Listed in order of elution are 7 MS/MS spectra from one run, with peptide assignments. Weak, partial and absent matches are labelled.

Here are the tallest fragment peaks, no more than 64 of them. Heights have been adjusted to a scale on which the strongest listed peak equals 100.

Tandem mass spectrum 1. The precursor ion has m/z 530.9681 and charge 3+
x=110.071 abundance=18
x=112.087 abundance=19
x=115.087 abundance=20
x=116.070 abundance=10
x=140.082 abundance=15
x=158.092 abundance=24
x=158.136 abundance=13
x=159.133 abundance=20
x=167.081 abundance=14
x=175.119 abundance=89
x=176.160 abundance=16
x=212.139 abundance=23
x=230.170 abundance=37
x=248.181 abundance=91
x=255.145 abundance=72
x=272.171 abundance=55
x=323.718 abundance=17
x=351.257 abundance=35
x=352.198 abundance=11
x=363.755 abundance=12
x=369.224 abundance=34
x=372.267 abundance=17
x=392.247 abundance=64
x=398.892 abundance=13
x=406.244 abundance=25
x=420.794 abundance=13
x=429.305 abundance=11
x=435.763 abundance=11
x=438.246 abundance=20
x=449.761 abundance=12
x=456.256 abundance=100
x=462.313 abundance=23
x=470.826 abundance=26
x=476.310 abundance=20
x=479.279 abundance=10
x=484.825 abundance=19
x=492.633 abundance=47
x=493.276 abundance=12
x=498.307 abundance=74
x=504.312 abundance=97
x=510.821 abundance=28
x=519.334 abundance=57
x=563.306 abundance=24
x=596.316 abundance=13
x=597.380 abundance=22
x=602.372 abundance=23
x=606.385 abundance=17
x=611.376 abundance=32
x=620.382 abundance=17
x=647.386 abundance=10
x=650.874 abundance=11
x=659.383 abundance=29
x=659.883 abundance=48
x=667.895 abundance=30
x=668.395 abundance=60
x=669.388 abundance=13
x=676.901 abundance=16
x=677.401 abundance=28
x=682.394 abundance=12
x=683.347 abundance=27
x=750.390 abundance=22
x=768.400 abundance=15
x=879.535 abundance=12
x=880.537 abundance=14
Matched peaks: 175.119 (y1+), 272.171 (y2+), 456.256 (y4+), 372.267 (b2++), 420.794 (b3++), 484.825 (b4++), 158.092 (y1-NH3+), 255.145 (y2-NH3+), 438.246 (y4-H2O+), 750.390 (y7-H3PO4+), 363.755 (b2-NH3++), 476.310 (b4-NH3++), 519.334 (b5-H3PO4++), 611.376 (b7-H3PO4++), 498.307 (precursor-H3PO4+++), 112.087 (R-NH3 immonium), 230.170 (intact tag)
Peptide candidates:
1. [+229.1629]-K[+229.1629]RPQS[+79.9663]PSPR 98%
Monoisotopic mass: 1589.8809 Da | Error: +1.0 ppm | Organism: Homo sapiens

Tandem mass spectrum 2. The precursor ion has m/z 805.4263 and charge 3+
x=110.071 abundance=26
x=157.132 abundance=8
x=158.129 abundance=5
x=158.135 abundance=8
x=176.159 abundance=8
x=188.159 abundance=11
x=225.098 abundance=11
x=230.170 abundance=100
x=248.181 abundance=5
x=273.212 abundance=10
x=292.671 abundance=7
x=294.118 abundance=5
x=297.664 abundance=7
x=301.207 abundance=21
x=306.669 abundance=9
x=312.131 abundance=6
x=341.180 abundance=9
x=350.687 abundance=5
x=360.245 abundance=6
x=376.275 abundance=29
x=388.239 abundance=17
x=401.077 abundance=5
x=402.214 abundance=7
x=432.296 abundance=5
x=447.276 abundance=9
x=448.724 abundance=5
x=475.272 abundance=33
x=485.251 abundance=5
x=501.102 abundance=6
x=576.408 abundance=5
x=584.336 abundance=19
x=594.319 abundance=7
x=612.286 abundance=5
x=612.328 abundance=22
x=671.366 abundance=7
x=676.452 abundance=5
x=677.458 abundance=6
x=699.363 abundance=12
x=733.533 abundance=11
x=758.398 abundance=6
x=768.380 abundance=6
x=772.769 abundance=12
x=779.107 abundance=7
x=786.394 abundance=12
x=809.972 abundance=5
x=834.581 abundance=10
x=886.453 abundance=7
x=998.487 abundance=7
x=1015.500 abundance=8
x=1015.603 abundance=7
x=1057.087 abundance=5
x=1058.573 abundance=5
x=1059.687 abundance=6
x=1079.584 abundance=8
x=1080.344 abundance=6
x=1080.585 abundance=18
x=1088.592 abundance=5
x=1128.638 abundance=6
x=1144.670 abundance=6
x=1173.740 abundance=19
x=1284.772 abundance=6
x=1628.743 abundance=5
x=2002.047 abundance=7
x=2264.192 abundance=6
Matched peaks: 376.275 (y1+), 733.533 (y2+), 834.581 (y3+), 301.207 (b1+), 388.239 (b2+), 475.272 (b3+), 612.328 (b4+), 306.669 (b4++), 699.363 (b5+), 786.394 (b6+), 1015.500 (b8+), 1059.687 (y6-H3PO4+), 1173.740 (y8-H3PO4+), 594.319 (b4-H2O+), 297.664 (b4-H2O++), 341.180 (b5-H2O++), 768.380 (b6-H2O+), 448.724 (b7-H2O++), 273.212 (a1+), 360.245 (a2+), 447.276 (a3+), 584.336 (a4+), 671.366 (a5+), 758.398 (a6+), 772.769 (precursor-H3PO4+++), 225.098 (int(SH)), 294.118 (int(SSH-H2O)), 312.131 (int(SSH)), 110.071 (H immonium), 230.170 (intact tag)
Peptide candidates:
1. [+229.1629]-ASSHSSQTQGGGS[+79.9663]VTK[+229.1629]K[+229.1629] 95%
Monoisotopic mass: 2413.2571 Da | Error: -0.0 ppm | Organism: Homo sapiens

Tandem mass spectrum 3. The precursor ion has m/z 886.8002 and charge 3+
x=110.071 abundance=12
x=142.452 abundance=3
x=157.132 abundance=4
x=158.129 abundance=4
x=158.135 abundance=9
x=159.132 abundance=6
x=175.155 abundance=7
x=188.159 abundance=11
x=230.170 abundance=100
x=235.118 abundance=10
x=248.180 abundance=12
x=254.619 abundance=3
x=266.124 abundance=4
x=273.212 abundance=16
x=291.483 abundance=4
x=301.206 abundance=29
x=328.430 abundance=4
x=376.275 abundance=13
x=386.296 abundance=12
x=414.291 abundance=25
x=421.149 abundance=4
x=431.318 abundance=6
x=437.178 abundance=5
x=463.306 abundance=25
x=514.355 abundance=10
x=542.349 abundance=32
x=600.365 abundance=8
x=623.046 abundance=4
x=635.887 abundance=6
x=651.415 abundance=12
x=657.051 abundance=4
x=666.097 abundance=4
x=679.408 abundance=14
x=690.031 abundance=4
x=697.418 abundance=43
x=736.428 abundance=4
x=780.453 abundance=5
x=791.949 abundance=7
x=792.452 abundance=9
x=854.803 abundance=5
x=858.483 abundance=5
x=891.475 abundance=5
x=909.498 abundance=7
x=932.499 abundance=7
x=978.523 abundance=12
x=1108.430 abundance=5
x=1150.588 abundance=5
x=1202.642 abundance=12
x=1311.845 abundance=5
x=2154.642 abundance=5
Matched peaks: 376.275 (y1+), 463.306 (y2+), 600.365 (y3+), 697.418 (y4+), 791.949 (y10++), 301.206 (b1+), 414.291 (b2+), 542.349 (b3+), 679.408 (b4+), 780.453 (b5+), 909.498 (b6+), 978.523 (b7-H3PO4+), 932.499 (b13-H3PO4++), 273.212 (a1+), 386.296 (a2+), 514.355 (a3+), 651.415 (a4+), 235.118 (int(PH)), 266.124 (int(QH)), 110.071 (H immonium), 230.170 (intact tag), 792.452 (y10++ iso1)
Peptide candidates:
1. [+229.1629]-ALQHTES[+79.9663]PSETNK[+229.1629]PHSK[+229.1629] 98%
Monoisotopic mass: 2657.3783 Da | Error: +0.2 ppm | Organism: Homo sapiens

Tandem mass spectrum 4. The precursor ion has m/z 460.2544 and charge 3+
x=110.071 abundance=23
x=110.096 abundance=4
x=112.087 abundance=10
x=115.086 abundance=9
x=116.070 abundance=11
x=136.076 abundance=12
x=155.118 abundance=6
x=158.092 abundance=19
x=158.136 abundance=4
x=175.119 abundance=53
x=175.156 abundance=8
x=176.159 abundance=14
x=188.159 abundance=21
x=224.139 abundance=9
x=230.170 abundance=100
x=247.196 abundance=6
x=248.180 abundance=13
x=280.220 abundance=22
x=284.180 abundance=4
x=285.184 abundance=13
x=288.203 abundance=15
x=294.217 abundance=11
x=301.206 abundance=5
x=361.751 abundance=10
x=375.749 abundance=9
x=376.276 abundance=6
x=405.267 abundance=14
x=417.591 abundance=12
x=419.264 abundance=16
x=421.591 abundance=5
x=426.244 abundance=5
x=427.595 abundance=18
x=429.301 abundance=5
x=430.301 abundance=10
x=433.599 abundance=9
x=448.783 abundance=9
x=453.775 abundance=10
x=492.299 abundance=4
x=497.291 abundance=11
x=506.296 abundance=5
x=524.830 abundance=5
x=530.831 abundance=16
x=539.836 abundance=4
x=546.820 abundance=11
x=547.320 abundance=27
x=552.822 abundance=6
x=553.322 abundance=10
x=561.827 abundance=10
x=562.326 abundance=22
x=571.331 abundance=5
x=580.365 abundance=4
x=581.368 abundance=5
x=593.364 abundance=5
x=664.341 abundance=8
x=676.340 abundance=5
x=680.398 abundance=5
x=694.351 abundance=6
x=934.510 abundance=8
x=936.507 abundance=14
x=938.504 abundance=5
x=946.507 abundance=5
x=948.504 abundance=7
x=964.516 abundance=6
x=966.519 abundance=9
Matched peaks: 175.119 (y1+), 288.203 (y2+), 294.217 (b1++), 375.749 (b2++), 419.264 (b3++), 158.092 (y1-NH3+), 694.351 (y6-H3PO4+), 453.775 (b4-H3PO4++), 497.291 (b5-H3PO4++), 427.595 (precursor-H3PO4+++), 112.087 (R-NH3 immonium), 136.076 (Y immonium), 230.170 (intact tag)
Peptide candidates:
1. [+229.1629]-K[+229.1629]YSS[+79.9663]SLR 65%
2. [+229.1629]-K[+229.1629]YSSS[+79.9663]LR 25%
3. [+229.1629]-K[+229.1629]YS[+79.9663]SSLR 5%
The site of the modification is ambiguous.
Organism: Homo sapiens

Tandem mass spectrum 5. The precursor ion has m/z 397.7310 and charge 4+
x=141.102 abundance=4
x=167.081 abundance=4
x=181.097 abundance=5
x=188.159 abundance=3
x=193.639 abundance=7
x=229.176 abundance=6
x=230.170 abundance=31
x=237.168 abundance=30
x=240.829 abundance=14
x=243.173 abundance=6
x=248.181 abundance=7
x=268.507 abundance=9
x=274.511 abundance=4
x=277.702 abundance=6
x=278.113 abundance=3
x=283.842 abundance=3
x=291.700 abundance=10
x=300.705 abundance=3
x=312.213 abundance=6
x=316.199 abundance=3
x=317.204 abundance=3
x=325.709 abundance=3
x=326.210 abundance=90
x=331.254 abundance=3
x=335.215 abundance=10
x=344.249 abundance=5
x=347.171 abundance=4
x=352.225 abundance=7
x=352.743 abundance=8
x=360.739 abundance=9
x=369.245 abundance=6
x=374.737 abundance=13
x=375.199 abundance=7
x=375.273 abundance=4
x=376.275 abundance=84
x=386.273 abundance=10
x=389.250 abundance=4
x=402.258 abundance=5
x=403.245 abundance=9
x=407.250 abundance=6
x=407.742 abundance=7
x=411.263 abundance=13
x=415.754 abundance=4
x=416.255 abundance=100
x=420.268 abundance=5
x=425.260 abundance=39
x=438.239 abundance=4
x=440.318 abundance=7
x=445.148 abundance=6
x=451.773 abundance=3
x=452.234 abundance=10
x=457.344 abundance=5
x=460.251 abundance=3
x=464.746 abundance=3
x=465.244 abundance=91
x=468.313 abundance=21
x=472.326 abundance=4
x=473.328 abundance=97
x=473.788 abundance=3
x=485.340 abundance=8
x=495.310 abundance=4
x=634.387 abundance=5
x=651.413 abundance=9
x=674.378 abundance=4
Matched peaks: 376.275 (y1+), 473.328 (y2+), 237.168 (y2++), 386.273 (b1+), 193.639 (b1++), 485.340 (b2+), 243.173 (b2++), 291.700 (b3++), 375.199 (b4++), 468.313 (b2-NH3+), 651.413 (b4-H3PO4+), 326.210 (b4-H3PO4++), 374.737 (b5-H3PO4++), 425.260 (b6-H3PO4++), 465.244 (b6-H2O++), 473.788 (b7-H3PO4++), 457.344 (a2+), 230.170 (intact tag)
Peptide candidates:
1. [+229.1629]-RVPS[+79.9663]PTPAPK[+229.1629] 98%
Monoisotopic mass: 1586.8951 Da | Error: -0.1 ppm | Organism: Homo sapiens

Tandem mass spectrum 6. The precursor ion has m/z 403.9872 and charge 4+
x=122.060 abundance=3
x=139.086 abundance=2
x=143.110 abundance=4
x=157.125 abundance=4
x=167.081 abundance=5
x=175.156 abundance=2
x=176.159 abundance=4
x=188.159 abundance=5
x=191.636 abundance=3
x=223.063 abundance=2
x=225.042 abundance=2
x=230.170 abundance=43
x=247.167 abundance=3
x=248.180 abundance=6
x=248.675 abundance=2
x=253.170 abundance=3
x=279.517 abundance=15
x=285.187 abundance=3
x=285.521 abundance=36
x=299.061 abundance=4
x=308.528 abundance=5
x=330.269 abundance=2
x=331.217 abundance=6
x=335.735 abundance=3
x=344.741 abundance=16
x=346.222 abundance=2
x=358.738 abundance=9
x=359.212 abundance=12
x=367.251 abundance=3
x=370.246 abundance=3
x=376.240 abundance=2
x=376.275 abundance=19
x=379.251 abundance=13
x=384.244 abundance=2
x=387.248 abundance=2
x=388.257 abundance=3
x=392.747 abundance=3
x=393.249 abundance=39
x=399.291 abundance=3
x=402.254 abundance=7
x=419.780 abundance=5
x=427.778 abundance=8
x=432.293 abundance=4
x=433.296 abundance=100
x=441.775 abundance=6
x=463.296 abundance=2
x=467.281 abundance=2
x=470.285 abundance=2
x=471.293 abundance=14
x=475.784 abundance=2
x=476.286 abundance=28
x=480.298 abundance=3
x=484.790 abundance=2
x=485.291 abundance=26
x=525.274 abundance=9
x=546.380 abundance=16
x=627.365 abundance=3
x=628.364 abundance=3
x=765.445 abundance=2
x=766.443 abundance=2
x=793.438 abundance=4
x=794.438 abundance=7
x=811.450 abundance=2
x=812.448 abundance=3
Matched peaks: 376.275 (y1+), 433.296 (y2+), 546.380 (y3+), 359.212 (b1+), 358.738 (b2++), 393.249 (b3-H3PO4++), 441.775 (b4-H3PO4++), 485.291 (b5-H3PO4++), 525.274 (b5-H2O++), 331.217 (a1+), 230.170 (intact tag)
Peptide candidates:
1. [+229.1629]-EK[+229.1629]S[+79.9663]PSLGK[+229.1629] 95%
Monoisotopic mass: 1611.9206 Da | Error: -0.5 ppm | Organism: Homo sapiens

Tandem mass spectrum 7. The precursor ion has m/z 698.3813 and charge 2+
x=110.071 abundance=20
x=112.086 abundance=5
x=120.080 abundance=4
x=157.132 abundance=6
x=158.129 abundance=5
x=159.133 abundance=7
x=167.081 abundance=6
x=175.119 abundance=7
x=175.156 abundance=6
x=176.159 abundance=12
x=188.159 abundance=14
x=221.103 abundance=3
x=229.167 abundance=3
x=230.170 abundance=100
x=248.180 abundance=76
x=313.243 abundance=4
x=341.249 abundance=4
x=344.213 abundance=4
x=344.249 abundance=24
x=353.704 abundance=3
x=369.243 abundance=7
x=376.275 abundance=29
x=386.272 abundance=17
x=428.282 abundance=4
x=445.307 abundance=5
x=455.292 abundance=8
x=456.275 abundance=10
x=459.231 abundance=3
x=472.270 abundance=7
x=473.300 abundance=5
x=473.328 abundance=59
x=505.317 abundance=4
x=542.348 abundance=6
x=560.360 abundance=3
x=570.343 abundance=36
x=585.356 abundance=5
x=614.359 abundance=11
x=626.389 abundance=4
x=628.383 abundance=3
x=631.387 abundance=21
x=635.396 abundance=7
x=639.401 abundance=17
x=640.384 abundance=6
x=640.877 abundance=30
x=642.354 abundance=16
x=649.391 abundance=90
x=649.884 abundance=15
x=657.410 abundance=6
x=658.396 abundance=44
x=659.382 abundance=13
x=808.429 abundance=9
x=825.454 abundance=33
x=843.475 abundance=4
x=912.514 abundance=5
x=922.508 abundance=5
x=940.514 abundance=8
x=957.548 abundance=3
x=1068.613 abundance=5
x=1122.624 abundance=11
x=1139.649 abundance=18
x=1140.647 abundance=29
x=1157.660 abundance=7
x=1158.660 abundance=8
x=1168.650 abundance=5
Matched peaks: 376.275 (y1+), 473.328 (y2+), 386.272 (b1+), 473.300 (b2+), 659.382 (b3+), 542.348 (y3-H3PO4+), 639.401 (y4-H3PO4+), 912.514 (y6-H3PO4+), 455.292 (b2-H2O+), 456.275 (b2-NH3+), 642.354 (b3-NH3+), 825.454 (b5-H3PO4+), 922.508 (b6-H3PO4+), 445.307 (a2+), 631.387 (a3+), 649.391 (precursor-H3PO4++), 112.086 (R-NH3 immonium), 230.170 (intact tag)
Peptide candidates:
1. [+229.1629]-RSWPS[+79.9663]PK[+229.1629] 99%
Monoisotopic mass: 1394.7477 Da | Error: +0.2 ppm | Organism: Homo sapiens

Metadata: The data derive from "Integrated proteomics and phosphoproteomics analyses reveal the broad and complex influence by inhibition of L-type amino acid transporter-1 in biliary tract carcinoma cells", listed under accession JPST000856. The sample comes from Homo sapiens. The sample was digested using trypsin. Data acquired on Q Exactive.